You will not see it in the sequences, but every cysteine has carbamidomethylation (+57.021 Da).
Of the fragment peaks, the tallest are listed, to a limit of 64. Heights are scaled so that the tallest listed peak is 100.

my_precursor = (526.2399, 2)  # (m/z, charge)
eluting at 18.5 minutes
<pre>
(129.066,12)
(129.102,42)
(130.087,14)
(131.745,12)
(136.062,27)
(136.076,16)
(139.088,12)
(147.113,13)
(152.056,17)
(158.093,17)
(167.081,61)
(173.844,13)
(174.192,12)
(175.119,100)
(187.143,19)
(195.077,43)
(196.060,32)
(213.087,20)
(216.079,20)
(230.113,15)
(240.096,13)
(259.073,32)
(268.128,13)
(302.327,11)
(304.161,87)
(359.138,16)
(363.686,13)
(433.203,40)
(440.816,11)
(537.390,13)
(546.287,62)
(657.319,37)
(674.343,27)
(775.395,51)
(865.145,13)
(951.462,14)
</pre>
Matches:
#1 EM[Oxidation]TQLEER	very strong, 99%
Modified residues: oxidation on M2
Formula: C41H70N12O18S
Calculated mass: 1050.4652 Da
Explained intensity: 50%
Bond coverage: 6 of 7
Protein match: Adenylosuccinate synthetase (purA, B4F271)
Position in protein: 83-90
Measured neutral mass: 1050.465 Da
Peak assignments:
<pre>
(129.066,12) <unassigned>
(129.102,42) <unassigned>
(130.087,14) <unassigned>
(131.745,12) <unassigned>
(136.062,27) <unassigned>
(136.076,16) <unassigned>
(139.088,12) <unassigned>
(147.113,13) <unassigned>
(152.056,17) <unassigned>
(158.093,17) <y1-NH3>
(167.081,61) <unassigned>
(173.844,13) <unassigned>
(174.192,12) <unassigned>
(175.119,100) <y1>
(187.143,19) <unassigned>
(195.077,43) <unassigned>
(196.060,32) <unassigned>
(213.087,20) <b2-CH4SO>
(216.079,20) <unassigned>
(230.113,15) <int. TQ>
(240.096,13) <unassigned>
(259.073,32) <b2-H2O>
(268.128,13) <unassigned>
(302.327,11) <unassigned>
(304.161,87) <y2>
(359.138,16) <unassigned>
(363.686,13) <unassigned>
(433.203,40) <y3>
(440.816,11) <unassigned>
(537.390,13) <unassigned>
(546.287,62) <y4>
(657.319,37) <y5-NH3>
(674.343,27) <y5>
(775.395,51) <y6>
(865.145,13) <unassigned>
(951.462,14) <unassigned>
</pre>

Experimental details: Species listed for the study: Candida albicans and Proteus mirabilis HI4320. The sample: strain: HI4320; medium: KBM cell culture medium; treatment: none (unconditioned medium); time: 5 h. Proteolysis was carried out with trypsin. Instrument | Q Exactive HF.